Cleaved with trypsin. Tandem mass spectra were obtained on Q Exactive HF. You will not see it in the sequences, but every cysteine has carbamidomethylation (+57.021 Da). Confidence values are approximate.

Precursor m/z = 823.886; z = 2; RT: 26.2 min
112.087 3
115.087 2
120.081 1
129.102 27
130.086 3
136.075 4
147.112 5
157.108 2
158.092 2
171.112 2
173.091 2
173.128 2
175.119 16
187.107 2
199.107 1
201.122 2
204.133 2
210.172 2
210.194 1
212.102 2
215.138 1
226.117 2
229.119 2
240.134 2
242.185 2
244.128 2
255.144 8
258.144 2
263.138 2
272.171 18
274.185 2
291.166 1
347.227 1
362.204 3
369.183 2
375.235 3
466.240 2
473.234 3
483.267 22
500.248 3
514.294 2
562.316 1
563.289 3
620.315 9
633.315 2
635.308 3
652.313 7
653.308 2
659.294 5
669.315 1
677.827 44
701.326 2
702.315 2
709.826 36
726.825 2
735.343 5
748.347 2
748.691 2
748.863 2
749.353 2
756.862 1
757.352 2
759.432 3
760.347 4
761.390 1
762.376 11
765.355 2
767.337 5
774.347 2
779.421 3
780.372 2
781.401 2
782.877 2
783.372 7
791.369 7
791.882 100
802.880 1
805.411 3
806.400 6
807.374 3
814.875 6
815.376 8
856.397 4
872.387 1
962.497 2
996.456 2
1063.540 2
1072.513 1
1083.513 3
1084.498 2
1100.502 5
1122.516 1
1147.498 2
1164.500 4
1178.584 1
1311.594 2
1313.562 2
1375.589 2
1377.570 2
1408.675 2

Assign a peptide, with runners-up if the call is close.
LDN[+0.9840]RYQPM[+15.9949]EPNPR [near certain, 98%]

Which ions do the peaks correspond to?
- 112.087: imm R-NH3
- 136.075: imm Y
- 157.108: y1-H2O
- 158.092: y1-NH3
- 175.119: y1
- 201.122: a2
- 229.119: b2
- 255.144: y2-NH3
- 272.171: y2
- 369.183: y3-NH3
- 466.240: y4-NH3
- 483.267: y4
- 500.248: b4
- 620.315: y10-CH4SO++
- 652.313: y10++
- 677.827: y11-CH4SO++
- 709.826: y11++
- 735.343: y12-CH4SO++
- 767.337: y12++
- 774.347: b6-NH3
- 791.369: b6
- 791.882: p-CH4SO++
- 814.875: p-H2O++
- 815.376: p-NH3++
- 856.397: y7
- 1083.513: y9-CH4SO
- 1100.502: b9-CH4SO
- 1164.500: b9
- 1311.594: b11-CH4SO
- 1375.589: b11